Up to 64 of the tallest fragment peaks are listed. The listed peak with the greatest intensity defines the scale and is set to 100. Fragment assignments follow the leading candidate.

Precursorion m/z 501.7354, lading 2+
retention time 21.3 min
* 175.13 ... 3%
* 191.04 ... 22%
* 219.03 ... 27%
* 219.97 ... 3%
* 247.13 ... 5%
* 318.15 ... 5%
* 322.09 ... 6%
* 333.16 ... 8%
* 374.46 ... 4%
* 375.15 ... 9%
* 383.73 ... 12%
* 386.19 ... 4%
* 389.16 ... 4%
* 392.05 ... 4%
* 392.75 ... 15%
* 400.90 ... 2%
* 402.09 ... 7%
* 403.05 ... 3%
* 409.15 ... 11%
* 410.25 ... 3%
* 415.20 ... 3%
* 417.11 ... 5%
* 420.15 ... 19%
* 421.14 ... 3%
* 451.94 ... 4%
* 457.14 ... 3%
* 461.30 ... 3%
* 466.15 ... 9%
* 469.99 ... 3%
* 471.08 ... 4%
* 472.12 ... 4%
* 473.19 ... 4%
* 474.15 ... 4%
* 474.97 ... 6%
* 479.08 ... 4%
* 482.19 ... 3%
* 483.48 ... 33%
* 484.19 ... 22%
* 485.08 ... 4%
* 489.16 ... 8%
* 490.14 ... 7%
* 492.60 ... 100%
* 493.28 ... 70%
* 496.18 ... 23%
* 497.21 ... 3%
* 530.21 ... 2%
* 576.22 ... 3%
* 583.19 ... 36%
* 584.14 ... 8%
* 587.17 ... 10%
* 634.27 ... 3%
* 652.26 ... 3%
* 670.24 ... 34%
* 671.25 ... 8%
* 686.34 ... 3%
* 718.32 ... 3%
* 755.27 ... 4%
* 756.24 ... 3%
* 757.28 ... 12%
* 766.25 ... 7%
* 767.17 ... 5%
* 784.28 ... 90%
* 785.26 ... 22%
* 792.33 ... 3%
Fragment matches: 492.60 -> precursor-H2O²⁺ | 784.28 -> y7 | 583.19 -> y5 | 670.24 -> y6 | 219.03 -> b2 | 496.18 -> y4 | 191.04 -> a2 | 785.26 -> y7 13C | 420.15 -> b4 | 392.75 -> y7²⁺ | 383.73 -> y7-H2O²⁺ | 409.15 -> y3 | 466.15 -> y8²⁺ | 584.14 -> y5 13C | 671.25 -> y6 13C | 333.16 -> b3 | 489.16 -> b5-H2O | 766.25 -> y7-H2O | 402.09 -> b4-H2O | 322.09 -> y2 | 497.21 -> y4 13C | 410.25 -> y3 13C | 421.14 -> b4 13C | 576.22 -> b6-H2O | 652.26 -> y6-H2O | 175.13 -> y1
What it could be:
1. AFNSSSSFR | firm
PTMs: none
Monoisotopic mass: 1001.4567 Da
Error: -0.4 ppm
Order taken from the database: none

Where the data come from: Sample details: run type: standard; material: synthetic tryptic peptide pool. The measurements used Orbitrap Fusion ETD as the mass spectrometer and CID for fragmentation. Fragments were measured at unit resolution, so match them within 0.5 m/z. The sample consists of synthetic peptides.